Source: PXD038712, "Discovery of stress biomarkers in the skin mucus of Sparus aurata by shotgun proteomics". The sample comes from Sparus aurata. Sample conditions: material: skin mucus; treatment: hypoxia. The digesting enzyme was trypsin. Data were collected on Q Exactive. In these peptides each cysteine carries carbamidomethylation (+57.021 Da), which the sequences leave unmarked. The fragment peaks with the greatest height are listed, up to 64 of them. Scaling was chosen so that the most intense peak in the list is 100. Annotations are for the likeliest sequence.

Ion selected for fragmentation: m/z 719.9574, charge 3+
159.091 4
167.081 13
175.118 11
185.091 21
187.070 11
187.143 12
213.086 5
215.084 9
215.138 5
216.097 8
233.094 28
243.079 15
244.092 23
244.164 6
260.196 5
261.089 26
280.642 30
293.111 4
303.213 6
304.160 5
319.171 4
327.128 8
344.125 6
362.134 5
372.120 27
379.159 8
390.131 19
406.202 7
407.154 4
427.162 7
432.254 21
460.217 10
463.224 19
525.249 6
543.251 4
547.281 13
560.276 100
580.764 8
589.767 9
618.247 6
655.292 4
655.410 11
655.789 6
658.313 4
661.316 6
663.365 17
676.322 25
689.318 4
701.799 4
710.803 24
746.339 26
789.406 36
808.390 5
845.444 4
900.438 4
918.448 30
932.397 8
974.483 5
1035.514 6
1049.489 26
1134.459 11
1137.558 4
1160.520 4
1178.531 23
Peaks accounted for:
y1 175.118
a3 216.097
b3 244.092
y6 2+ 280.642
y3 319.171
int(PDN) 327.128
a4 379.159
y4 406.202
b4 407.154
y5 463.224
y6-NH3 543.251
y6 560.276
int(PDNYQ) 618.247
y7 689.318
y8 746.339
y10 932.397
y12 1134.459
Best hit: GGEYPDNYQSDGEGEPGSGSR
Certainty: 99%
Chemical formula: C87H124N26O39; Calculated mass: 2156.8519 Da; Matched intensity: 34%; Bonds covered: 11 of 20; Source protein: Y box binding protein 1 (YBX1, A0A671THS3); Location: 120-140; Taxon: Sparus aurata; Order taken from the database: G1-E3, P5-Q9, S10-D11, G12-E13, G19-S20
Probably mixed in: EMEMELEDERK, charge 2, m/z 719.81; its peaks: b2 261.089, y2 303.213, b3 390.131, y3 432.254, y4 547.281, y5 676.322, y6 789.406, y7 918.448, y8 1049.489, y9 1178.531